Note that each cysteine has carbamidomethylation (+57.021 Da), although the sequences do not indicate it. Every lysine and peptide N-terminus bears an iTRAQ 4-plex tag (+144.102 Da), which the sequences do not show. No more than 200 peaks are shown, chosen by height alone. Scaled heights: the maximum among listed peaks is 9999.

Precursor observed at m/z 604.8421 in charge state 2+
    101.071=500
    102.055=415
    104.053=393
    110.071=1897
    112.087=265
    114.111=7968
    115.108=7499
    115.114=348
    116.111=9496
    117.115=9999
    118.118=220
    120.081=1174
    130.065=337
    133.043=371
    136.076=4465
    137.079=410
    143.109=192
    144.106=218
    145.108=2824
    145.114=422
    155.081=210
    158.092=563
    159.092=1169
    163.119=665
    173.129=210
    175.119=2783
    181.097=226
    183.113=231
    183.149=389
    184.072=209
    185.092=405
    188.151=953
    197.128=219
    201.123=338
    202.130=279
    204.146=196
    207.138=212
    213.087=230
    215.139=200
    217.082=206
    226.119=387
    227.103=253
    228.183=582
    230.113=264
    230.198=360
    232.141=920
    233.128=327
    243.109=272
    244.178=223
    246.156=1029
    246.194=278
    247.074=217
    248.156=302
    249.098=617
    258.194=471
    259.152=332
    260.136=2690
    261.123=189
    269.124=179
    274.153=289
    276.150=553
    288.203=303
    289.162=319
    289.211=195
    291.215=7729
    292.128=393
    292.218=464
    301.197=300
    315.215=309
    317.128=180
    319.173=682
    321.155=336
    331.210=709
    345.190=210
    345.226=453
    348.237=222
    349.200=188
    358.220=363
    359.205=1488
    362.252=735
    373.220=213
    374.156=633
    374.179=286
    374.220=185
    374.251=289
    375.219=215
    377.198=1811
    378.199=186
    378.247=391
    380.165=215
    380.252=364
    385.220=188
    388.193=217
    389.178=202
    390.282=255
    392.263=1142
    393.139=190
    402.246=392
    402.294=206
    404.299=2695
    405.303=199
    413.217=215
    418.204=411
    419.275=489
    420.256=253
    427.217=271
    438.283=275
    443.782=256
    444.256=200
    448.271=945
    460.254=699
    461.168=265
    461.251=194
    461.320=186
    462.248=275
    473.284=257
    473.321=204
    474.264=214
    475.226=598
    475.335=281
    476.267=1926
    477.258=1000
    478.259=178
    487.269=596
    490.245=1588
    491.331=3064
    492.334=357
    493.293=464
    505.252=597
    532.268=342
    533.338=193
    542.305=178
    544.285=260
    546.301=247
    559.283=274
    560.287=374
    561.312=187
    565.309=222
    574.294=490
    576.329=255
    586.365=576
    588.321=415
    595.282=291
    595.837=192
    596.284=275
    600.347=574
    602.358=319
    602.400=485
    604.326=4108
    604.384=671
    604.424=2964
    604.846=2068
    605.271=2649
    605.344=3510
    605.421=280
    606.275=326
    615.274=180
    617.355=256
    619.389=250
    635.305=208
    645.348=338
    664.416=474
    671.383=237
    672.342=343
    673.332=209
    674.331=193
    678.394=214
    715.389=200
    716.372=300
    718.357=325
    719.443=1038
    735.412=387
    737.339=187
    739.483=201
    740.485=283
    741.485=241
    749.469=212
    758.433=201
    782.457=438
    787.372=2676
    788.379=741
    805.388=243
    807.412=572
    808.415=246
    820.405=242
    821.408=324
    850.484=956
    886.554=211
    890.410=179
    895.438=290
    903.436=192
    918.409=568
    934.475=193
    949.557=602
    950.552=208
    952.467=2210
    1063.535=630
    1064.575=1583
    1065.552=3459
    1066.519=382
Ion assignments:
104.053: immonium M
114.111: tag reporter
115.108: tag reporter
115.114: tag reporter
116.111: tag reporter
117.115: tag reporter
118.118: tag reporter isotope
145.108: intact tag
232.141: a1
260.136: b1
291.215: y1
292.218: y1 isotope
331.210: a2
359.205: b2
404.299: y2
405.303: y2 isotope
462.248: a3
473.321: y3-H2O
490.245: b3
491.331: y3
492.334: y3 isotope
595.837: p-H2O^2
604.846: p^2
718.357: b5
719.443: y5
787.372: b6-H2O
788.379: b6-H2O isotope
805.388: b6
850.484: y6
949.557: y7
950.552: y7 isotope
Putative peptide: DVMDLSLK, 0.95
Precursor error: -2.4 ppm; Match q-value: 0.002; Protein match: Protein 4.2 (Epb42, P49222); Taxon: Mus musculus; Observed mass: 1207.670 Da; Residues the ladder does not order: D4-L5

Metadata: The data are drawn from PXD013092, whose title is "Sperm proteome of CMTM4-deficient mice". Source species: Mus musculus. Sample conditions: material: sperm; itraq mix: Cmtm4 knockout and wild type. Enzymatic digestion was performed using trypsin. Data acquired on Q Exactive.